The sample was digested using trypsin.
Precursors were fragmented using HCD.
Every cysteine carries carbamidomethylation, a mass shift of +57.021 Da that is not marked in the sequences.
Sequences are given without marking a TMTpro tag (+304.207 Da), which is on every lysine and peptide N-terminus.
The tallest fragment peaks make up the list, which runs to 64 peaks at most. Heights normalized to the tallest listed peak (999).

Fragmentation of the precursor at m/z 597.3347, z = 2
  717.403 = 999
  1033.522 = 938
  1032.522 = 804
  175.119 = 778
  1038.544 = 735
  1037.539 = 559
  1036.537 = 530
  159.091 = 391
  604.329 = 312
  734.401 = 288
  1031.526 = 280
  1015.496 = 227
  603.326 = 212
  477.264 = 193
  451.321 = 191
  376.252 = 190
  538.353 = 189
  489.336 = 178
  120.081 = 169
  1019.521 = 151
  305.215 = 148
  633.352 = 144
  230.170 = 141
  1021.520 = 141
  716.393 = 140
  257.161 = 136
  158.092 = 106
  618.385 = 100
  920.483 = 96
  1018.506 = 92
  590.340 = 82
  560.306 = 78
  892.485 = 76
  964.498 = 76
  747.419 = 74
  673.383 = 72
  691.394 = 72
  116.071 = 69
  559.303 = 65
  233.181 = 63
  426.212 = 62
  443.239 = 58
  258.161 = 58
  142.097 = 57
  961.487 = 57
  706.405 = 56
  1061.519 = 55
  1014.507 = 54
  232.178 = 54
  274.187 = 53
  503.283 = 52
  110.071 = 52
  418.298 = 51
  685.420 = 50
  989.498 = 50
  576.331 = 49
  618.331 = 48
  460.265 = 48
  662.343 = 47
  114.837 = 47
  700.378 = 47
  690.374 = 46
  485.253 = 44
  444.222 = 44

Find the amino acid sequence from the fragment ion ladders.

The precursor ion at m/z 597.3347 carries charge 2+, so its neutral mass is 1192.655 Da.

Stepping through the y ions from the C-terminus, beginning from water plus a proton (19.018):
y1 175.119: +156.101 = R
y2 274.187: +99.068 = V
y3 460.265: +186.078 = W
y5 618.331: +158.066 = a gap consistent with A + S, or G + T
y6 717.403: +99.072 = V
Last y ion to MH+: 476.26 = a gap consistent with D + G, after taking off the terminal +304.21

The b-ion series, read from the N-terminus, with a start of 1.007 (one proton):
b2 477.264: +476.257 = a gap consistent with D + G, after taking off the terminal +304.21
b3 576.331: +99.067 = V
b4 633.352: +57.021 = G
b5 734.401: +101.049 = T
b6 920.483: +186.082 = W
(MH+ - H2O) less the final b ion: 255.17 = a gap consistent with R + V

From these steps alone: [476.257]VGTWVR.

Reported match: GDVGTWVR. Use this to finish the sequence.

476.257 Da is [TMTpro]-GD, whose residues add up to 476.256.
Whole peptide: calculated 1192.653 Da, measured 1192.655.

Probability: 99%
Labelled peaks:
y1: 175.119
y2: 274.187
y3: 460.265
y5: 618.331
y6: 717.403
b2: 477.264
b3: 576.331
b4: 633.352
b5: 734.401
b6: 920.483
y1-NH3: 158.092
y2-NH3: 257.161
y3-NH3: 443.239
y6-NH3: 700.378
b5-H2O: 716.393
a5: 706.405
a6: 892.485
VGTW internal: 444.222
Imm-W: 159.091
whole tag: 305.215